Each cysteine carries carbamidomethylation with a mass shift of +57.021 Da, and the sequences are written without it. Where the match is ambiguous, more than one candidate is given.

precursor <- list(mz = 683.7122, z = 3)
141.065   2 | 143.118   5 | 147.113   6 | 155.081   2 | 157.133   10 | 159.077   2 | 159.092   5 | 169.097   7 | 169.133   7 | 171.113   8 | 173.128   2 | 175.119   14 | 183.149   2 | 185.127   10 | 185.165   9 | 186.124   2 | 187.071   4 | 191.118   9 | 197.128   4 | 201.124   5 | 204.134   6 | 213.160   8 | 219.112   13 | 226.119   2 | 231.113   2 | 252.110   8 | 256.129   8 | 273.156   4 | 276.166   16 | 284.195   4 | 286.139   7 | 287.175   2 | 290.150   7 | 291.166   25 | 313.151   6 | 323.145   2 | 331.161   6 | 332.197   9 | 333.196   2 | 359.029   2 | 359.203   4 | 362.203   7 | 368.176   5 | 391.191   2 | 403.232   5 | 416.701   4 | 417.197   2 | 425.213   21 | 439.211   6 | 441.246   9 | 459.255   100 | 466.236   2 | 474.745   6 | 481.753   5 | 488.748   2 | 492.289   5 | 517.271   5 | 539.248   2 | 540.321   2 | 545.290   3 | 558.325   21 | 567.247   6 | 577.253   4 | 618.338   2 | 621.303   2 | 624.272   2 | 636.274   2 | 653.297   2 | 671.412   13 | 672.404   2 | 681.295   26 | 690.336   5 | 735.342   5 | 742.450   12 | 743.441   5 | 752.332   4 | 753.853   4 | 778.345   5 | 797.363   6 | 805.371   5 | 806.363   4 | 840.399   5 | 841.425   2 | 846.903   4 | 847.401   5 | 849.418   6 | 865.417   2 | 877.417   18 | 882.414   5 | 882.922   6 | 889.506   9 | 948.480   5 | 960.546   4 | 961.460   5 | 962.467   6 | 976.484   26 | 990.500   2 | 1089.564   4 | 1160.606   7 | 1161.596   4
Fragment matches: 141.065 internal AS-H2O, 143.118 internal VA-CO, 147.113 y1, 157.133 internal LA-CO, 159.077 internal AS, 169.097 internal PA, 169.133 internal PV-CO, 171.113 internal VA, 185.127 internal LA, 185.165 internal VL-CO, 186.124 y2-H2O, 191.118 internal AF-CO, 197.128 internal PV, 204.134 y2, 213.160 internal VL, 219.112 internal AF, 252.110 internal HN, 256.129 internal PAS, 273.156 y3-H2O, 284.195 internal VLA, 286.139 internal DVA, 290.150 internal AFA, 291.166 y3, 313.151 internal PASG, 323.145 internal AHN, 332.197 internal LAF, 362.203 y4, 403.232 internal LAFA, 439.211 b9^2, 441.246 y5-H2O, 459.255 y5, 488.748 b10^2, 545.290 b11^2, 558.325 y6, 567.247 b6, 653.297 a7, 671.412 y7, 681.295 b7, 742.450 y8, 778.345 b8, 849.418 a9, 877.417 b9, 889.506 y9, 960.546 y10, 976.484 b10, 1089.564 b11, 1160.606 b12
Possible sequences:
1) GSDVAHNPVVLAFAIVPASGK, probability 0.99
PTMs: none; Elemental formula: C93H149N25O27; Calculated monoisotopic mass: 2048.1055 Da; Precursor mass error: +4.5 ppm; Cleavages seen: 15 of 20; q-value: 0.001; From protein: Xaa-Pro aminopeptidase (SAMN04488557_0240, A0A1I7MU32); Measured neutral mass: 2048.115 Da; Residues whose order the peaks leave open: G1-H6

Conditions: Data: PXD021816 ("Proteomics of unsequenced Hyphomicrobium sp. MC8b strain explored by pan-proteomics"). The sample was obtained from Hyphomicrobium sp. MC8b. Experimental condition: strain: MC8b; material: cells; medium: mineral minimal medium; time: exponential phase; genome: PRJEB40967. Digestion was done with trypsin. Spectrometer: Q Exactive HF.